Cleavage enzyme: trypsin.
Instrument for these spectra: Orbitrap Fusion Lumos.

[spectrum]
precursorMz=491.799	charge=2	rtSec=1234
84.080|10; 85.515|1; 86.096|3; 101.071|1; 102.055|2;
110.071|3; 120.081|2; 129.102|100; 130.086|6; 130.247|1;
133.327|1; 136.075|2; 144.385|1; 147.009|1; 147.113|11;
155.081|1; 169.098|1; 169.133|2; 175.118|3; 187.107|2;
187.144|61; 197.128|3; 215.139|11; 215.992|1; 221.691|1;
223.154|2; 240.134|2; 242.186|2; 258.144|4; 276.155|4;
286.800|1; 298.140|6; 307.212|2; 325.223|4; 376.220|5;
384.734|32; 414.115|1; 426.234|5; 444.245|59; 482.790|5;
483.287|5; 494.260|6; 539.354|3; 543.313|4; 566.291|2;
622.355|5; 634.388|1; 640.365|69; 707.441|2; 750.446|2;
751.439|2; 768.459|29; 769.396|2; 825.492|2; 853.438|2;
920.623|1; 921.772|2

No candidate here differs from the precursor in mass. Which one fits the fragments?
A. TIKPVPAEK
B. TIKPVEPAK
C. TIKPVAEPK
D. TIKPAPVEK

A, namely TIKPVPAEK. Match counts for b and y ions: 10 for A, 8 for B, 8 for C and 8 for D.

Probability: 99%
Assignments:
- 84.080: imm K-NH3
- 86.096: imm L/I
- 102.055: imm E
- 129.102: y1-H2O
- 130.086: y1-NH3
- 147.113: y1
- 169.098: internal PA
- 187.144: a2
- 197.128: b2-H2O
- 215.139: b2
- 242.186: internal IK
- 258.144: y2-H2O
- 276.155: y2
- 298.140: internal PAE
- 325.223: b3-H2O
- 376.220: y7-NH3^2
- 384.734: y7^2
- 426.234: y4-H2O
- 444.245: y4
- 482.790: p-H2O^2
- 483.287: p-NH3^2
- 494.260: internal PVPAE
- 539.354: b5
- 543.313: y5
- 622.355: y6-H2O
- 640.365: y6
- 707.441: b7
- 750.446: y7-H2O
- 751.439: y7-NH3
- 768.459: y7